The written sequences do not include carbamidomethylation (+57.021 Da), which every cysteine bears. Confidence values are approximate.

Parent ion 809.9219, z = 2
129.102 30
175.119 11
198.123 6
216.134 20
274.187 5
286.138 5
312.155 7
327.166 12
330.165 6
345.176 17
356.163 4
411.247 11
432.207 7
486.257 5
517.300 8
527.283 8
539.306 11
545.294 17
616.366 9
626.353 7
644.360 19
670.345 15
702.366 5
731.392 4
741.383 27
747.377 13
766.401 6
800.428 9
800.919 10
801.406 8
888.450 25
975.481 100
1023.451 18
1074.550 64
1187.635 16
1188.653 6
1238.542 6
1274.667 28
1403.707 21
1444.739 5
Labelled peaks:
175.119 y1
274.187 y2
411.247 y3
539.306 y4
670.345 y5
741.383 y6
888.450 y7
975.481 y8
1074.550 y9
1187.635 y10
1274.667 y11
1403.707 y12
766.401 y13(2+)
216.134 b2
345.176 b3
432.207 b4
545.294 b5
644.360 b6
731.392 b7
198.123 b2-H2O
327.166 b3-H2O
527.283 b5-H2O
626.353 b6-H2O
517.300 a5
616.366 a6
800.919 prec-H2O(2+)
801.406 prec-NH3(2+)
312.155 internal ESL-H2O
330.165 internal ESL
Possible sequences: {"SKESLVSFAMQHVR": 0.99}
Modifications: none; Theoretical neutral mass: 1617.8297 Da; Backbone bonds with an ion: 13 of 13; Protein match: DnaJ homolog subfamily C member 10 (DNAJC10, Q8IXB1); Organism: Homo sapiens

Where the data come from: This sample is of Homo sapiens origin. The proteins were cleaved with trypsin. Fragmentation was done with HCD.